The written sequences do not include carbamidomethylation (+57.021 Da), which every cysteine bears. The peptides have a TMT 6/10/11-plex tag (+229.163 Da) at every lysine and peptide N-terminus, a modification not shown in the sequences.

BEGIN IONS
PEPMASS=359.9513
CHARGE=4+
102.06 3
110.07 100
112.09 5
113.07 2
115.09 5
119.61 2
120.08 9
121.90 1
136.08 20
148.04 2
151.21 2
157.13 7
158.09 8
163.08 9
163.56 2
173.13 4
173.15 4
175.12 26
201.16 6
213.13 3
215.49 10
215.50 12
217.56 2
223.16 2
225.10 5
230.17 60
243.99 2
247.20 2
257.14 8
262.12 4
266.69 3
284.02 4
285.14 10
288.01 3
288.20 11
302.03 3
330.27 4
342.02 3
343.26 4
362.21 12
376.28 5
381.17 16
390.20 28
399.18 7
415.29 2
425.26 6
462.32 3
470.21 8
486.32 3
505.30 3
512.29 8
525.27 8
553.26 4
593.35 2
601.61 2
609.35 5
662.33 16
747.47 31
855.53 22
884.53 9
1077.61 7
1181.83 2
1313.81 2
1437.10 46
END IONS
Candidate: CYHGKTGR
Est. probability: 95%
Mods: only the fixed ones
Calculated mass: 1435.7760 Da
Protein match: Large ribosomal subunit protein eL21 (RPL21, P46778)
Location: 56-63
Precursor neutral mass: 1435.776 Da
Marked peaks: 175.12 (y1); 747.47 (y5); 884.53 (y6); 390.20 (b1); 553.26 (b2); 158.09 (y1-NH3); 362.21 (a1); 525.27 (a2); 662.33 (a3); 415.29 (int(GK)); 110.07 (H immonium); 112.09 (R-NH3 immonium); 136.08 (Y immonium); 230.17 (tag ion)

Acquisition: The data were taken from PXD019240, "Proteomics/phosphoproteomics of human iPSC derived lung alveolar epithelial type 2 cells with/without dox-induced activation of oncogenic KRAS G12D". Biological source: Homo sapiens. Conditions of this sample: strain: iPSC line with NKX2-1 GFP and SFTPC tdTomato reporters; material: iPSC-derived alveolar epithelial type 2 cells; genotype: doxycycline-inducible KRAS G12D in AAVS1; extract: whole proteome; tmt mix: doxycycline vs vehicle. Digestion of the proteins employed trypsin. Spectra were acquired on Q Exactive HF-X. The peak lists were processed by MaxQuant, which moves fragments of known charge to their 1+ m/z.